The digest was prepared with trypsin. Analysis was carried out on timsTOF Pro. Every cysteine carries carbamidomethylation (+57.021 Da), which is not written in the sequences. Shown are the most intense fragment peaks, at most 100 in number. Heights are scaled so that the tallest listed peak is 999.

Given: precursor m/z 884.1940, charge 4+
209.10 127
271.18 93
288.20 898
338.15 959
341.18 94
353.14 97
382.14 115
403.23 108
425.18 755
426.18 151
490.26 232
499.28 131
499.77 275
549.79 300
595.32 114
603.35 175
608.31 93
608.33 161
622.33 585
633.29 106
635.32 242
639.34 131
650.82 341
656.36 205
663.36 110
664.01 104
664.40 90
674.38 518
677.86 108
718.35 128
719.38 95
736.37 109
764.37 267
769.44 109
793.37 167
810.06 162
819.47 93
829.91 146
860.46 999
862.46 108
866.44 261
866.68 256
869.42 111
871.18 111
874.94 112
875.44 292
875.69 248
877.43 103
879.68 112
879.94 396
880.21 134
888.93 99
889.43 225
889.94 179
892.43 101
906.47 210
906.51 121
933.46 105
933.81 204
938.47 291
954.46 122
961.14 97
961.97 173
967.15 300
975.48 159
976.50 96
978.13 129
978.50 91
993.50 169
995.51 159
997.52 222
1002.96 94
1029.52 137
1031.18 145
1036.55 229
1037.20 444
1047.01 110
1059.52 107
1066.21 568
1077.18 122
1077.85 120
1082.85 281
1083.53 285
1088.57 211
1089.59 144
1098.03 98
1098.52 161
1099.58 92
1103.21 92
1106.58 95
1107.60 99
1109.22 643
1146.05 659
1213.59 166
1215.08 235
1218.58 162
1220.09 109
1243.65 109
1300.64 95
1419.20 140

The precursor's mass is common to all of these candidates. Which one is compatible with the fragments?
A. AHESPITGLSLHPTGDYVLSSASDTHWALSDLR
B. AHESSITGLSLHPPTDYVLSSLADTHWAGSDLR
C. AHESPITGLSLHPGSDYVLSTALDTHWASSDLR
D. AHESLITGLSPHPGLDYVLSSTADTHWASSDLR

A
The matched b and y ions number 36 for A, 10 for B, 25 for C and 16 for D.

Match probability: 99%
Ions assigned:
209.10	b2
271.18	y2-NH3
288.20	y2
338.15	b3
403.23	y3
425.18	b4
490.26	y4
549.79	y9++
603.35	y5
622.33	b12++
633.29	int. PTGDYV
635.32	b6
650.82	y11++
656.36	y6-H2O
674.38	y6
718.35	b7-H2O
736.37	b7
764.37	y21+++
793.37	b8
810.06	y22+++
829.91	y15++
860.46	y7
866.44	y32++++
879.68	p-H2O++++
879.94	p-NH3++++
888.93	b17++
906.47	b9
933.46	y26+++
938.47	b18++
967.15	y27+++
975.48	b10-H2O
993.50	b10
997.52	y8
1029.52	b20-H2O++
1037.20	y29+++
1047.01	y19++
1066.21	y30+++
1082.85	b31+++
1088.57	b11-H2O
1106.58	b11
1109.22	y31+++
1146.05	y21++
1213.59	y10
1218.58	b24++
1243.65	b12
1300.64	y11